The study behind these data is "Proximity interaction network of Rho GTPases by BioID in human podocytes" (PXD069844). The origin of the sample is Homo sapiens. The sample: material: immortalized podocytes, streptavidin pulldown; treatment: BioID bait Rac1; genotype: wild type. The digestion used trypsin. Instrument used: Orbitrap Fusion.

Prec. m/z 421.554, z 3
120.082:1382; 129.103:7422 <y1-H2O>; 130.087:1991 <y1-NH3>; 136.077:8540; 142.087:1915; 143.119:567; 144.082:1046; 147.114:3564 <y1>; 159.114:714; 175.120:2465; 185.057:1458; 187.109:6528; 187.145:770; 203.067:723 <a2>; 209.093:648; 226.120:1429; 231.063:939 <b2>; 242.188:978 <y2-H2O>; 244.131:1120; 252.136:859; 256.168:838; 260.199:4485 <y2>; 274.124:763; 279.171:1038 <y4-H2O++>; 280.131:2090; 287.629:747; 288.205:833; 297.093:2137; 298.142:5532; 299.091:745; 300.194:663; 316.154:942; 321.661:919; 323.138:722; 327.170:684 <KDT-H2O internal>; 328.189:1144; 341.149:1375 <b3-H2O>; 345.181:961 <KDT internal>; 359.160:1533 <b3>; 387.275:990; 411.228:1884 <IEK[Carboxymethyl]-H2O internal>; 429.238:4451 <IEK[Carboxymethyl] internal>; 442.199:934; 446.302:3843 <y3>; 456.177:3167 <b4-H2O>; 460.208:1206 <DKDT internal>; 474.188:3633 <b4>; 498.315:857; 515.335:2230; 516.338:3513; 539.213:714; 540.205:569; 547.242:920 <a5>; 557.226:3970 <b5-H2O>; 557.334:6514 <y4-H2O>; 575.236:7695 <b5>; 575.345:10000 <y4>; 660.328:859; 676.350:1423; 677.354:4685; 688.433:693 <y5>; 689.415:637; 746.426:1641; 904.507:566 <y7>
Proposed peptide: DDKDTIEK[Carboxymethyl]LK, 75%
Precursor neutral mass: 1261.640 Da